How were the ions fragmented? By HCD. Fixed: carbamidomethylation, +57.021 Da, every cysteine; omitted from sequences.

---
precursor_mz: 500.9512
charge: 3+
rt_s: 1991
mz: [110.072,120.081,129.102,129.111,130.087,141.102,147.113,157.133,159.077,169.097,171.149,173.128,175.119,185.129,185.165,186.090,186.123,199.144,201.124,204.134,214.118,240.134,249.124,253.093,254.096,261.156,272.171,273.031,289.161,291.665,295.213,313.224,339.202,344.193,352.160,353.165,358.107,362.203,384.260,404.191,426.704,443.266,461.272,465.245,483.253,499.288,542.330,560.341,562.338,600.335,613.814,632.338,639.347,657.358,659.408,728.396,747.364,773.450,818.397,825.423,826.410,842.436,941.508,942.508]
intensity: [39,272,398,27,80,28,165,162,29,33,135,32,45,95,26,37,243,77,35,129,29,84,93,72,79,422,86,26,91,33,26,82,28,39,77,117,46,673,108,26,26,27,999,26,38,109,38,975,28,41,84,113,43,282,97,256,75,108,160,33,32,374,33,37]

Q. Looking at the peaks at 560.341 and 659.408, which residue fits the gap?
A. The gap is 99.067, which matches valine (V), residue mass 99.068.

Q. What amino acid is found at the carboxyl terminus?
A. Lysine (K)

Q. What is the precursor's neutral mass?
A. With 1.00728 as the proton mass, (m/z − 1.00728) × 3 = 1499.832 Da.

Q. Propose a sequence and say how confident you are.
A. KAIADTGANVVVTGGK
Reliability: 99%
Other candidates: none

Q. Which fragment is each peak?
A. 461.272 -> y5, 560.341 -> y6, 362.203 -> y4, 261.156 -> y3, 129.102 -> y1-H2O, 842.436 -> b9, 657.358 -> b7, 728.396 -> b8, 186.123 -> y2-H2O, 147.113 -> y1, 157.133 -> internal AI-CO, 171.149 -> internal VV-CO, 204.134 -> y2, 499.288 -> b5, 384.260 -> b4, 773.450 -> y8, 659.408 -> y7, 185.129 -> internal AI, 313.224 -> b3, 130.087 -> y1-NH3, 199.144 -> internal VV, 639.347 -> b7-H2O, 600.335 -> b6, 344.193 -> y4-H2O, 542.330 -> y6-H2O, 942.508 -> b10 M+1, 201.124 -> internal VT, 291.665 -> b6-H2O^2, 941.508 -> b10, 173.128 -> internal VT-CO, 159.077 -> internal TG, 214.118 -> internal NV, 443.266 -> y5-H2O, 295.213 -> b3-H2O

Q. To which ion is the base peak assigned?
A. m/z 461.272 is assigned as y5, that is, the last 5 residues (VTGGK), charge 1+.

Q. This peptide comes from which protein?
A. T-complex protein 1 subunit theta (CCT8, P50990), residues 281 to 296.

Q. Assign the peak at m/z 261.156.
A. m/z 261.156 is labelled y3, which refers to the last 3 residues (GGK), charge 1+.

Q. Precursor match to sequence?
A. The deviation from the calculated m/z of 500.9509 is +0.7 ppm.